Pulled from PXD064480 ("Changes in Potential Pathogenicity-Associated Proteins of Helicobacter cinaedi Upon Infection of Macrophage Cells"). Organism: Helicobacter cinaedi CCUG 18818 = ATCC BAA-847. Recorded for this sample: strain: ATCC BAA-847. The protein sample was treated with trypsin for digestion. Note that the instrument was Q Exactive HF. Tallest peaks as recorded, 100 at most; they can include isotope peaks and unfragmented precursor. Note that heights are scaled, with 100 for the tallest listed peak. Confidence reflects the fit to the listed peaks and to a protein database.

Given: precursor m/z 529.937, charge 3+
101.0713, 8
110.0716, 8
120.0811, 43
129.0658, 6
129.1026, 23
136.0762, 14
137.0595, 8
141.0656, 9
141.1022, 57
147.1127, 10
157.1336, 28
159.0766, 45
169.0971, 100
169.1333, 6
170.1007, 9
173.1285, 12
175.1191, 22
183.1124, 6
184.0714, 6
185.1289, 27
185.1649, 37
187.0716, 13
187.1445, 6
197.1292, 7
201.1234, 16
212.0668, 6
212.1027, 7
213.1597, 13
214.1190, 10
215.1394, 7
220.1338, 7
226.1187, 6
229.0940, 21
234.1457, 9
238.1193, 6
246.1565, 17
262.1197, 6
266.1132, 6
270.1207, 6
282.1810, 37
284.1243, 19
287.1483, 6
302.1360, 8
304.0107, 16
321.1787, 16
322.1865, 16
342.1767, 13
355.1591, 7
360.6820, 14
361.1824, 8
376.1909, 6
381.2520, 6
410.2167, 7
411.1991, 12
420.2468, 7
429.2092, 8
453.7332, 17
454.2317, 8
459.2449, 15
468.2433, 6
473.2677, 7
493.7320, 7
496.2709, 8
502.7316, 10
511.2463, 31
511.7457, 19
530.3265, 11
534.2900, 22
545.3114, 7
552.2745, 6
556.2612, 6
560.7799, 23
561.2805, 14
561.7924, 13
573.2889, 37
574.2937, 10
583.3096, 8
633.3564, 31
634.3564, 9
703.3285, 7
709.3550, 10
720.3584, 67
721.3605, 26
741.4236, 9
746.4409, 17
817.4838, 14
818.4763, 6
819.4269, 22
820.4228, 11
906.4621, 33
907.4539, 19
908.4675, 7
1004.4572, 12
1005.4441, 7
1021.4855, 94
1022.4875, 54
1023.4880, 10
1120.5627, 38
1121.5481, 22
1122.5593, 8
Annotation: 175.1191 y1, 322.1865 y2, 459.2449 y3, 573.2889 y4, 287.1483 y4++, 720.3584 y5, 360.6820 y5++, 819.4269 y6, 410.2167 y6++, 906.4621 y7, 453.7332 y7++, 1021.4855 y8, 511.2463 y8++, 1120.5627 y9, 560.7799 y9++, 187.0716 b2, 284.1243 b3, 355.1591 b4, 468.2433 b5, 556.2612 y4-NH3, 703.3285 y5-NH3, 1004.4572 y8-NH3, 502.7316 y8-NH3++, 266.1132 b3-H2O, 159.0766 a2, 141.1022 internal AP-CO, 157.1336 internal AI-CO, 169.0971 internal AP, 185.1289 internal AI, 185.1649 internal IV-CO, 213.1597 internal IV, 262.1197 internal FN, 282.1810 internal PAI, 302.1360 internal VN[Deamidated]S, 381.2520 internal PAIV, 583.3096 internal PAIVN[Deamidated]S, 110.0716 imm(H), 120.0811 imm(F), 170.1007 internal AP isotope, 361.1824 y5++ isotope, 454.2317 y7++ isotope, 511.7457 y8++ isotope, 561.2805 y9++ isotope, 574.2937 y4 isotope, 721.3605 y5 isotope, 820.4228 y6 isotope, 1022.4875 y8 isotope, 1023.4880 y8 2nd isotope
Best candidate: DAPAIVN[Deamidated]SVFNHFR
Match confidence: high
Modified residues: deamidation on N7
Calculated mass: 1586.7841 Da
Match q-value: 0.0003